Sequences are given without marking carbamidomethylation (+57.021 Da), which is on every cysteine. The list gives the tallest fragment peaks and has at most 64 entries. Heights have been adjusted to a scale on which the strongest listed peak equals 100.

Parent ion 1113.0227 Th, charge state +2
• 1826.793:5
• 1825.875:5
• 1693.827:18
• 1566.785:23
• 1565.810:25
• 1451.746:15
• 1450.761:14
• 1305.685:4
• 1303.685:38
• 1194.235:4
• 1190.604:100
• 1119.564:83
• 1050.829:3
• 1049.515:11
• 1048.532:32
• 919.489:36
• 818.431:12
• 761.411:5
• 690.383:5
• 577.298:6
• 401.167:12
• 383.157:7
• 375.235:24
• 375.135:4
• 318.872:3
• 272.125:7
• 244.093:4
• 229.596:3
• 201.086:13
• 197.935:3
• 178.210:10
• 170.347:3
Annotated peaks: 375.235 = y_3, 577.298 = y_5, 690.383 = y_6, 761.411 = y_7, 818.431 = y_8, 919.489 = y_9, 1048.532 = y_10, 1119.564 = y_11, 1190.604 = y_12, 1303.685 = y_13, 1450.761 = y_14, 1565.810 = y_15, 1693.827 = y_16, 201.086 = b_2, 272.125 = b_3, 401.167 = b_4, 383.157 = b_4-H2O, 244.093 = QD internal, 375.135 = MQD internal
Possible sequences:
  EAAEMQDFLAAETGALSDSLR: very high
Calculated monoisotopic mass: 2224.0318 Da | Mass error: -0.4 ppm | Neutral mass: 2224.031 Da

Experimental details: The study covers Spodoptera frugiperda and Trichoplusia ni. Conditions of this sample: strain: High Five; material: cells; extract: tryptic peptides, high pH reversed-phase prefractionated; method: MaxQuant Andromeda peak list, HCD FTMS. The protease used was trypsin. Processing: isotope clusters collapsed and converted to charge 1; other peaks left as measured.